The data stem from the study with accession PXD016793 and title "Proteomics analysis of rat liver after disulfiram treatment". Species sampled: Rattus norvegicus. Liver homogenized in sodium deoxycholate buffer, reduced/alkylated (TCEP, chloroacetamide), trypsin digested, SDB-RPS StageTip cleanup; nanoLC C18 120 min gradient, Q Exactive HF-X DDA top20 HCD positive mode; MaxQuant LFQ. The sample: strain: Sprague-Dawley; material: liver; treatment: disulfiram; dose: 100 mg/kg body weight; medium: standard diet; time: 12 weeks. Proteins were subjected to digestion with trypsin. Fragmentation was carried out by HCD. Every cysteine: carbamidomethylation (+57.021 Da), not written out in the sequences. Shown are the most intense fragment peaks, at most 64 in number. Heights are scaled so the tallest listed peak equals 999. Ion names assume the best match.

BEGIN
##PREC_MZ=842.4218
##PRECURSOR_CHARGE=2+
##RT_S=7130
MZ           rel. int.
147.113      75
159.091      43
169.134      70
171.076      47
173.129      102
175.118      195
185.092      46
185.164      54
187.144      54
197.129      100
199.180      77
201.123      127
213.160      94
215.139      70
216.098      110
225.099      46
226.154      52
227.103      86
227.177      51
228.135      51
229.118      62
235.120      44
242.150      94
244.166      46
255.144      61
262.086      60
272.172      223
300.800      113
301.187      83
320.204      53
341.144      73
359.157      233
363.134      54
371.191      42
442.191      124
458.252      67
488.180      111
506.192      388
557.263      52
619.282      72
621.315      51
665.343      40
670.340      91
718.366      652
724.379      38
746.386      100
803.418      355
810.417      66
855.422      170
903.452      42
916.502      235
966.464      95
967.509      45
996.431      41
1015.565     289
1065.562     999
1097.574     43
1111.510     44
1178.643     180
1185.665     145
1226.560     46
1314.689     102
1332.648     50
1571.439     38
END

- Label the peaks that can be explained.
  {"y(8)": 1065.562, "y(5)": 718.366, "b(4)": 506.192, "b(3)": 359.157, "y(2)": 272.172, "y(1)": 175.118, "y(9)": 1178.643, "y(6)": 855.422, "b(4)-64": 442.191, "b(4)-18": 488.180, "int TN": 216.098, "b(8)": 966.464, "b(2)-18": 227.103, "b(3)-18": 341.144, "b(5)": 619.282, "y(3)": 458.252, "p-64^2+": 810.417, "y(2)-17": 255.144, "int NM(ox)": 262.086, "int TNM(ox)": 363.134, "y(4)": 621.315, "int HP": 235.120, "immonium W": 159.091}

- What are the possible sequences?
  (ac)-TTNM(ox)LPLHPYWPR
Estimated probability: 99%
Next best: none in contention

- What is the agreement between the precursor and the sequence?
  The computed m/z is 842.4192; the error is therefore +3.1 ppm.

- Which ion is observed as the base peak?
  m/z 1065.562 is identified as y(8), representing the last 8 residues (PLHPYWPR), charge 1+.

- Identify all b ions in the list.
  b3, b4, b5 and b8.

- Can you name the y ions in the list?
  y1, y2, y3, y4, y5, y6, y8 and y9.